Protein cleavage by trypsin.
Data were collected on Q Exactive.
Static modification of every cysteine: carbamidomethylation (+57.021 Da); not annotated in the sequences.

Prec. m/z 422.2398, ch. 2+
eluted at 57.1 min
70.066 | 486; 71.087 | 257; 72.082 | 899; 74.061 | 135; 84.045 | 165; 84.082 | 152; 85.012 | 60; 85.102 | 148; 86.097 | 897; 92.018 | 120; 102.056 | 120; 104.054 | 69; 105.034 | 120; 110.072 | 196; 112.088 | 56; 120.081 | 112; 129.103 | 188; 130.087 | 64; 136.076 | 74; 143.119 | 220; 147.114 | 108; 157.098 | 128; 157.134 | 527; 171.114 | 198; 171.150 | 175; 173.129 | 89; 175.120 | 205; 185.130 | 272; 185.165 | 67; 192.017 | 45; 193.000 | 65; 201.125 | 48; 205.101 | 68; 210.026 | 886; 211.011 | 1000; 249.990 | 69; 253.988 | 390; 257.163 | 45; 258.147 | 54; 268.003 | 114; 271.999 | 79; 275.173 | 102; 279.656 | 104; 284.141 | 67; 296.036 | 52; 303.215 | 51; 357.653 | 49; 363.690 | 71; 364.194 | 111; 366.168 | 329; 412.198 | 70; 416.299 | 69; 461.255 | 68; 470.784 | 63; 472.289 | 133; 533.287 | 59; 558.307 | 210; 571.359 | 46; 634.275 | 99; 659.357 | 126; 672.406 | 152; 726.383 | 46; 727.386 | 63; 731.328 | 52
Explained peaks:
147.114	y(1)+ +K
275.173	y(2)+ +Q
461.255	y(3)+ +W
558.307	y(4)+ +P
279.656	y(4)++
659.357	y(5)+ +T
185.130	b(2)+ +AL
129.103	y(1)-H2O+
130.087	y(1)-NH3+
257.163	y(2)-H2O+
258.147	y(2)-NH3+
157.134	a(2)+
412.198	internal PWQ
70.066	imm P
74.061	imm T
84.045	imm Q-NH3
84.082	imm K-NH3
86.097	imm L/I
Best match: ALTPWQK
How sure: very high
Lower-ranked matches: none found
Molecular formula: C40H62N10O10 | Calculated monoisotopic mass: 842.4650 Da | Share of listed intensity explained: 33% | Backbone bonds with an ion: 5 of 6 | Neutral mass: 842.465 Da | Stretches of unproven order: A1-L2